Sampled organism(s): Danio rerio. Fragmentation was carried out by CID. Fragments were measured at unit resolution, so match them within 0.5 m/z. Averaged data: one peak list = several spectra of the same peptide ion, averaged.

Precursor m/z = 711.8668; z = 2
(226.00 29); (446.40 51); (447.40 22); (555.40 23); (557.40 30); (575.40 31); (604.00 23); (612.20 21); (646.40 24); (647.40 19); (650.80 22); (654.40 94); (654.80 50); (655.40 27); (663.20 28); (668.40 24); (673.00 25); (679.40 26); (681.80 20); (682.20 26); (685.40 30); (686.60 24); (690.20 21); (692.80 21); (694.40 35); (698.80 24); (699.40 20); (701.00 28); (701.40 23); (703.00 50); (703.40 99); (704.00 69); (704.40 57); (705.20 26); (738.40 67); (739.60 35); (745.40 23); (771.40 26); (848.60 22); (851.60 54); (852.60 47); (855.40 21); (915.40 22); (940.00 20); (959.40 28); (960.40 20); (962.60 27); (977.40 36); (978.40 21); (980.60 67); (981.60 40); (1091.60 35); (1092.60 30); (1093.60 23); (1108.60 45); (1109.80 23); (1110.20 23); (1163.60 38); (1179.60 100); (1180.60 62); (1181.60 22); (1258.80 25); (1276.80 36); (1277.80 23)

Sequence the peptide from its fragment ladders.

The 2+ precursor at m/z 711.8668 corresponds to a neutral mass of 1421.719 Da.

Series: y; read from: C-terminus; start: water plus a proton (19.018):
y ion 446.40: +427.38 = residues not identified by this step
y ion 575.40: +129.00 = E
y ion 738.40: +163.00 = Y
y ion 851.60: +113.20 = L/I
y ion 980.60: +129.00 = E
y ion 1108.60: +128.00 = K/Q
y ion 1179.60: +71.00 = A
Step from the last y ion to MH+: 243.13 = a gap (could be D + K/Q, or E + N, or G + W, or R + S, in either order)

b series, N-terminal end first, starting from the mass of a proton (1.007):
b ion 685.40: +684.39 = residues not identified by this step
b ion 848.60: +163.20 = Y
b ion 977.40: +128.80 = E
b ion 1163.60: +186.20 = W
b ion 1276.80: +113.20 = L/I
Final b -> MH+ less water: 127.92 = K/Q

What the steps support is [243.13]A(K/Q)ELYEWL(K/Q); they leave the rest open. L = Leu or Ile.

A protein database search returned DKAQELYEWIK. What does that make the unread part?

- DK: calculated 243.122, observed 243.13
The peptide's calculated mass is 1421.719 Da.

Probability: 0.99
Fragment annotation: 446.40 (y3); 557.40 (y4-H2O); 575.40 (y4); 654.40 (y10^2); 668.40 (b6-NH3); 685.40 (b6); 703.00 (p-H2O^2); 738.40 (y5); 739.60 (y5 M+1); 848.60 (b7); 851.60 (y6); 962.60 (y7-H2O); 977.40 (b8); 978.40 (b8 M+1); 980.60 (y7); 981.60 (y7 M+1); 1108.60 (y8); 1163.60 (b9); 1179.60 (y9); 1180.60 (y9 M+1); 1276.80 (b10); 1277.80 (b10 M+1)